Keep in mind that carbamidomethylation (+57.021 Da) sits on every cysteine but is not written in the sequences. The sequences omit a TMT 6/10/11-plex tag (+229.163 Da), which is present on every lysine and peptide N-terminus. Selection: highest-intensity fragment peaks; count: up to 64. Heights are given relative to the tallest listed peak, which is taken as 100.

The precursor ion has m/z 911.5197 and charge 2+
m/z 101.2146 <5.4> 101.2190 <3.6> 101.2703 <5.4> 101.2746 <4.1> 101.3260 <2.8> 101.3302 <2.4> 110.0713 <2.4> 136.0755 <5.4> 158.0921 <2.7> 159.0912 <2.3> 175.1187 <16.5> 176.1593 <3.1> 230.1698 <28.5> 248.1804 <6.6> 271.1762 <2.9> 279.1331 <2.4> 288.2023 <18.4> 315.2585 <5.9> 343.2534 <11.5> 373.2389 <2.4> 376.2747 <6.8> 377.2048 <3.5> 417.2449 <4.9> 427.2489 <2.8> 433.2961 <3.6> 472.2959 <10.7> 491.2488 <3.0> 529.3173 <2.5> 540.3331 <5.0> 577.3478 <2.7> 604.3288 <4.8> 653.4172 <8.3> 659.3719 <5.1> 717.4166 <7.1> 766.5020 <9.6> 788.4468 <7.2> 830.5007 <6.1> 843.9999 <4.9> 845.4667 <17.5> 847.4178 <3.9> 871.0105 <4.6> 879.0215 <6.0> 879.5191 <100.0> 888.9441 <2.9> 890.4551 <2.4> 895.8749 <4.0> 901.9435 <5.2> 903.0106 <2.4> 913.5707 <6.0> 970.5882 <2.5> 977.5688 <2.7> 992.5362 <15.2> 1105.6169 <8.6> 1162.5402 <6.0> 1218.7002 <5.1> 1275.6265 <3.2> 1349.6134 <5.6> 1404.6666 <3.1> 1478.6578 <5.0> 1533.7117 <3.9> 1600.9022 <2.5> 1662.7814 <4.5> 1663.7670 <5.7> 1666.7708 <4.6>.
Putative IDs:
#1 M[Oxidation]NILIFGPNGSGK - high, 99%
Modifications: oxidation on M1
Calculated mass: 1821.0224 Da
Matched intensity: 56%
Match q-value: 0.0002
Annotated peaks: y1 at 376.2747, y2 at 433.2961, y4 at 577.3478, y6 at 788.4468, y7 at 845.4667, y8 at 992.5362, y9 at 1105.6169, y10 at 1218.7002, b1 at 377.2048, b2 at 491.2488, b3 at 604.3288, b4 at 717.4166, b5 at 830.5007, b6 at 977.5688, b2-CH4SO at 427.2489, b3-CH4SO at 540.3331, b4-CH4SO at 653.4172, b5-CH4SO at 766.5020, b6-CH4SO at 913.5707, b7-CH4SO at 970.5882, precursor-CH4SO(2+) at 879.5191, precursor-NH3(2+) at 903.0106, intact tag at 230.1698
Probably mixed in: LEGTGCWELEELR, 2+, precursor 910.96. Ions: y1 at 175.1187, y2 at 288.2023, y3 at 417.2449, b2 at 472.2959, b3 at 529.3173, y5 at 659.3719, b6 at 847.4178, b8 at 1162.5402, b9 at 1275.6265, y11 at 1349.6134, b10 at 1404.6666, y12 at 1478.6578, b11 at 1533.7117

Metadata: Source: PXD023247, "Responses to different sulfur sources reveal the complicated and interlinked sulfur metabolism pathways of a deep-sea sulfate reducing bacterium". Taxon: Oceanidesulfovibrio marinus. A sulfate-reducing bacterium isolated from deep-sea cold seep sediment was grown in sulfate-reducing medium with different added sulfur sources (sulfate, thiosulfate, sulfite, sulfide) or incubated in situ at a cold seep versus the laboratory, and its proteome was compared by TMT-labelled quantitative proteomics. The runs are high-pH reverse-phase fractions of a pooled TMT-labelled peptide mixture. Sample conditions: run type: fraction series; strain: CS1; material: cells. Digest: trypsin. Recorded with HCD fragmentation (instrument: Q Exactive Plus).